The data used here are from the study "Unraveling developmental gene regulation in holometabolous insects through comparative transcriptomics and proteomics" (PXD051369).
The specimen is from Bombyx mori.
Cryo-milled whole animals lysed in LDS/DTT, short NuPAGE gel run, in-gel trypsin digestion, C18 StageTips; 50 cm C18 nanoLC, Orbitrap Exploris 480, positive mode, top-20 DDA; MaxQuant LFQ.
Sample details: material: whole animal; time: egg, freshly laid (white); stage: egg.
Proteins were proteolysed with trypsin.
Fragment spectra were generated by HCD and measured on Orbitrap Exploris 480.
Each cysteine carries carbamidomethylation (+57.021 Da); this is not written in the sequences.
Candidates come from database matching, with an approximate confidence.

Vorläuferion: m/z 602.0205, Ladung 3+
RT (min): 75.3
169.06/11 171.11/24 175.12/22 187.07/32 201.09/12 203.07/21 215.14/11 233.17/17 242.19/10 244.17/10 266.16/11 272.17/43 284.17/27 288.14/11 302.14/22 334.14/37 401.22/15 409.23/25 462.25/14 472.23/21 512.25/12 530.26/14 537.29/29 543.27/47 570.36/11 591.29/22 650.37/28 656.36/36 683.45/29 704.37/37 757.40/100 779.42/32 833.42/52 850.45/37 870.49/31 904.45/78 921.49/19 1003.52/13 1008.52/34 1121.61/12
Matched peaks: {"y_1 +R": 175.12, "y_2 +P": 272.17, "y_3 +H": 409.23, "y_4 +Q": 537.29, "y_5 +L": 650.37, "y_6 +E": 779.42, "y_7 +A": 850.45, "y_8 +A": 921.49, "y_9 +S": 1008.52, "y_10 +L": 1121.61, "b_2 +AV": 171.11, "b_6": 570.36, "b_7 +I": 683.45, "internal AE": 201.09, "internal LK": 242.19}
Best hit: AVLKSAILSAAELQHPR, probability 99%
Theoretical neutral mass: 1803.0367 Da
Mass error: +1.7 ppm
Explained intensity: 34%
Backbone bonds with an ion: 12 of 16
Order not shown by the fragments: A1-V2, L3-A6
Probable co-eluting peptide: EGFITIAGMHK (2+), giving b_2 187.07, y_2 284.17, b_3 334.14, y_4 472.23, y_5 543.27, y_6 656.36, y_7 757.40, y_8 870.49